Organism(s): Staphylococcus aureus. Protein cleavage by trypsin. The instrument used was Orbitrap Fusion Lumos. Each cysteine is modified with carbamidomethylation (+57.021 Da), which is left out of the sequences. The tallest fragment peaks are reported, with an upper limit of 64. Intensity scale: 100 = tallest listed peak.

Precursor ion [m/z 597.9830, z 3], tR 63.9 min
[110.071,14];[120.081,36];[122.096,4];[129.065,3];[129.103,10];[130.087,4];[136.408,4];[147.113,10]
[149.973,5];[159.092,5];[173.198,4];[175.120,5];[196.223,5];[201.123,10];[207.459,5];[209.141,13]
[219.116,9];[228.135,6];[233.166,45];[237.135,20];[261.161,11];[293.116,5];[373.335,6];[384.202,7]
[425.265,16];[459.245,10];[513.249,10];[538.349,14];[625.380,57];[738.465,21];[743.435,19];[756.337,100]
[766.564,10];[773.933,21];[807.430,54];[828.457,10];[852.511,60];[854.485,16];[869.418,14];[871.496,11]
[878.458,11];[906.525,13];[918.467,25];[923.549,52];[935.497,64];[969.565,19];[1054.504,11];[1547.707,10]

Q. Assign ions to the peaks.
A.
y(1): 175.120
y(3): 425.265
y(4): 538.349
y(5): 625.380
y(6): 738.465
y(7): 852.511
y(8): 923.549
b(2): 237.135
b(3): 384.202
b(4): 513.249
b(6): 756.337
b(7): 869.418
b(9): 1054.504
y(4)-NH3²⁺: 261.161
y(8)-NH3: 906.525
a(2): 209.141
internal LS: 201.123
internal NL: 228.135
imm H: 110.071
imm F: 120.081

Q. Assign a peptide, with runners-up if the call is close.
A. HVFEQDIANLSIHLR
Certainty: strong, 90%

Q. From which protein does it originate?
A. Probable tRNA-dihydrouridine synthase (dus, P67716), residues 160 to 174.

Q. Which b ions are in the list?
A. b2, b3, b4, b6, b7 and b9.